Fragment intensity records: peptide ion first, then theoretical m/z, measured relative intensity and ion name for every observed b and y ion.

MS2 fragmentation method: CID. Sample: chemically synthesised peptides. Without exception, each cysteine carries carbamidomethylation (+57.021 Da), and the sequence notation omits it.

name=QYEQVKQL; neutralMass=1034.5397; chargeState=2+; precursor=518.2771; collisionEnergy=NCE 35
244.166 | 2% y4 2+
260.160 | 19% y2
292.129 | 6% b2
372.716 | 8% y6 2+
388.255 | 100% y3
388.701 | 19% b6 2+
421.172 | 11% b3
452.730 | 20% b7 2+
454.248 | 5% y7 2+
487.324 | 31% y4
549.230 | 5% b4
615.382 | 14% y5
648.299 | 24% b5
744.425 | 14% y6
776.394 | 31% b6
904.452 | 5% b7
907.488 | 1% y7
//

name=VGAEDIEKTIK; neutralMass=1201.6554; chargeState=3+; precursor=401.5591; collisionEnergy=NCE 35
157.097 | 3% b2
366.237 | 6% y6 2+
423.750 | 2% y7 2+
472.204 | 2% b5
488.271 | 3% y8 2+
489.340 | 1% y4
523.790 | 18% y9 2+
552.301 | 100% y10 2+
//

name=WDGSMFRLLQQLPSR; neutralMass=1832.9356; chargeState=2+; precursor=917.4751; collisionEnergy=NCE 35
359.204 | 2% y3
728.405 | 2% y6
766.922 | 100% y13 2+
841.489 | 2% y7
880.377 | 1% b7
954.573 | 2% y8
1475.746 | 3% b12
//

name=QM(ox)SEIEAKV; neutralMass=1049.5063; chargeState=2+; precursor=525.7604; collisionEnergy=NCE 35
246.181 | 36% y2
276.101 | 7% b2
317.218 | 79% y3
446.261 | 100% y4
467.221 | 21% b8 2+
559.345 | 57% y5
688.388 | 14% y6
734.303 | 29% b6
775.420 | 50% y7
805.340 | 29% b7
//

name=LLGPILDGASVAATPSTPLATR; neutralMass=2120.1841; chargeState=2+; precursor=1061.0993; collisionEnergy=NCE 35
494.334 | 2% b5
557.341 | 12% y5
607.418 | 4% b6
658.388 | 2% y6
722.445 | 6% b7
745.420 | 1% y7
779.466 | 1% b8
842.473 | 100% y8
850.503 | 7% b9
919.505 | 9% y19 2+
937.535 | 3% b10
943.521 | 41% y9
948.015 | 14% y20 2+
1004.557 | 2% y21 2+
1014.558 | 30% y10
1036.604 | 16% b11
1085.595 | 58% y11
1107.641 | 9% b12
1178.678 | 11% b13
1184.663 | 12% y12
1271.695 | 20% y13
1279.726 | 20% b14
1342.733 | 4% y14
1399.754 | 18% y15
1514.781 | 15% y16
1564.858 | 6% b17
1627.865 | 7% y17
1947.080 | 2% b21
//

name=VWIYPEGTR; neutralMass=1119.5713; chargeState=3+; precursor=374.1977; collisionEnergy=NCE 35
175.119 | 8% y1
231.619 | 2% y4 2+
276.167 | 3% y2
280.145 | 62% y5 2+
286.155 | 21% b2
333.188 | 71% y3
399.239 | 51% b3
418.219 | 7% y7 2+
462.231 | 20% y4
511.259 | 8% y8 2+
559.283 | 8% y5
562.302 | 100% b4
659.355 | 16% b5
//

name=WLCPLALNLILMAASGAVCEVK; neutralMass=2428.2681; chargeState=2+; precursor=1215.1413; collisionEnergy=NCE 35
375.224 | 2% y3
460.201 | 11% b3
535.254 | 17% y4
557.254 | 2% b4
618.310 | 1% y12 2+
634.323 | 16% y5
670.338 | 5% b5
674.852 | 2% y13 2+
705.360 | 11% y6
731.394 | 1% y14 2+
741.375 | 22% b6
762.381 | 37% y7
788.415 | 3% y15 2+
844.957 | 2% y16 2+
849.413 | 60% y8
854.459 | 21% b7
880.476 | 2% y17 2+
920.451 | 69% y9
937.018 | 3% y18 2+
968.502 | 7% b8
985.544 | 16% y19 2+
991.488 | 88% y10
1065.560 | 41% y20 2+
1081.586 | 20% b9
1122.102 | 8% y21 2+
1122.528 | 87% y11
1194.670 | 30% b10
1235.612 | 100% y12
1307.754 | 19% b11
1348.696 | 54% y13
1438.795 | 30% b12
1461.780 | 29% y14
1509.832 | 22% b13
1575.823 | 57% y15
1580.869 | 25% b14
1667.901 | 10% b15
1688.907 | 46% y16
1724.923 | 4% b16
1759.944 | 18% y17
1795.960 | 9% b17
1873.029 | 3% y18
1895.028 | 10% b18
1970.081 | 46% y19
//

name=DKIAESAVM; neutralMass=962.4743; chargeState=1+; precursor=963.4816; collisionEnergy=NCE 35
357.213 | 4% b3
407.196 | 1% y4
428.250 | 2% b4
557.293 | 10% b5
607.276 | 2% y6
644.325 | 6% b6
715.362 | 27% b7
814.430 | 100% b8
848.455 | 5% y8
//

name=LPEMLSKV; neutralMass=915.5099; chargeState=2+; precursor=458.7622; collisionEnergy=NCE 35
211.144 | 8% b2
246.181 | 4% y2
333.213 | 6% y3
340.187 | 5% b3
400.223 | 68% b7 2+
402.220 | 100% y7 2+
446.297 | 5% y4
471.227 | 3% b4
577.338 | 8% y5
584.311 | 5% b5
671.343 | 6% b6
706.380 | 18% y6
799.438 | 25% b7
803.433 | 16% y7
//

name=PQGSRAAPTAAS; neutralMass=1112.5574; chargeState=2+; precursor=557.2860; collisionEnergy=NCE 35
226.119 | 6% b2
370.172 | 1% b4
383.204 | 2% b8 2+
433.728 | 17% b9 2+
446.225 | 19% y5
469.246 | 62% b10 2+
504.765 | 100% b11 2+
508.760 | 2% y11 2+
517.262 | 2% y6
526.273 | 6% b5
597.310 | 3% b6
668.347 | 35% b7
744.400 | 1% y8
765.400 | 2% b8
866.448 | 3% b9
888.453 | 12% y10
937.485 | 7% b10
//

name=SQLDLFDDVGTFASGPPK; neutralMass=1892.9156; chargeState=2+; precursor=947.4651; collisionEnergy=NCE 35
329.182 | 1% b3
341.218 | 11% y3
398.240 | 11% y4
444.209 | 6% b4
485.272 | 19% y5
556.309 | 20% y6
557.293 | 18% b5
669.322 | 3% y13 2+
703.377 | 20% y7
704.361 | 21% b6
783.378 | 1% y15 2+
804.425 | 17% y8
819.388 | 12% b7
839.920 | 13% y16 2+
861.446 | 100% y9
903.949 | 2% y17 2+
934.415 | 11% b8
960.515 | 17% y10
1033.484 | 39% b9
1075.542 | 22% y11
1090.505 | 7% b10
1190.569 | 56% y12
1191.553 | 27% b11
1337.637 | 50% y13
1338.621 | 31% b12
1409.658 | 8% b13
1450.721 | 10% y14
1496.690 | 7% b14
1553.712 | 7% b15
1565.748 | 12% y15
1678.832 | 5% y16
//

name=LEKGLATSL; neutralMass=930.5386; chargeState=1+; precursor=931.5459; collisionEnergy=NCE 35
320.182 | 1% y3
371.229 | 4% b3
428.250 | 8% b4
504.303 | 2% y5
541.334 | 34% b5
561.324 | 9% y6
612.372 | 86% b6
689.419 | 94% y7
713.419 | 100% b7
800.451 | 77% b8
818.462 | 24% y8
//

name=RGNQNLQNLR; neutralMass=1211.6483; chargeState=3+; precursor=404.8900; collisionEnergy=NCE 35
175.119 | 13% y1
201.627 | 2% y3 2+
214.130 | 3% b2
228.619 | 4% b4 2+
265.656 | 6% y4 2+
285.641 | 29% b5 2+
288.203 | 7% y2
322.198 | 15% y5 2+
328.173 | 37% b3
342.183 | 84% b6 2+
379.219 | 6% y6 2+
402.246 | 2% y3
456.231 | 9% b4
463.234 | 3% b8 2+
519.776 | 4% b9 2+
530.305 | 100% y4
570.274 | 35% b5
643.389 | 12% y5
683.358 | 5% b6
757.432 | 2% y6
//